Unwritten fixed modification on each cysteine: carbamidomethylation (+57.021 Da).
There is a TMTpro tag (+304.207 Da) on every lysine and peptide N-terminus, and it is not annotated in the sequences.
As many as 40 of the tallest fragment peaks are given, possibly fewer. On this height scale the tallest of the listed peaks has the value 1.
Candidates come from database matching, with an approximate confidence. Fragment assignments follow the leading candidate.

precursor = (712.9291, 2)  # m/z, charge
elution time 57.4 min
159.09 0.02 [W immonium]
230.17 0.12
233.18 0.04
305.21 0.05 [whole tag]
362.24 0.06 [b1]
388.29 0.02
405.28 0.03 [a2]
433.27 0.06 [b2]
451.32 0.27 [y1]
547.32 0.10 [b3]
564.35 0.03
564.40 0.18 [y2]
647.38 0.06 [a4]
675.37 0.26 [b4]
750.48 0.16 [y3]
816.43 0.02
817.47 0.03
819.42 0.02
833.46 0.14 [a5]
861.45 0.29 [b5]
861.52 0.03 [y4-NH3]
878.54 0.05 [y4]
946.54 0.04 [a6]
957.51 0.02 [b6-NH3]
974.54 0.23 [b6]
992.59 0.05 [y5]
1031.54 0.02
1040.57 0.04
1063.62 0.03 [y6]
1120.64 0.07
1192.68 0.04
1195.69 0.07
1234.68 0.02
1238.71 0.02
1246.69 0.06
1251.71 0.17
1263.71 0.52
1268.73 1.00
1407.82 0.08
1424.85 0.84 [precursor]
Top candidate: GANQWIK
Probability: 0.99
PTMs: only the fixed ones
Mass error: +0.3 ppm
Intensity explained: 55%
Backbone bonds with an ion: 6 of 6
Neutral mass: 1423.844 Da
Stretches of unproven order: none

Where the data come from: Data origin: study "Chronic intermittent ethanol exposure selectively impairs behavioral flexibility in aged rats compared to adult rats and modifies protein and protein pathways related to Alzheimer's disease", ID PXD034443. Source organism: Rattus norvegicus. Recorded for this sample: material: hippocampus; time: young adult (8 weeks old at start); tmt mix: ethanol gavage and water gavage rats; fraction: 12. The digestion used trypsin. For these measurements the instrument was Q Exactive HF.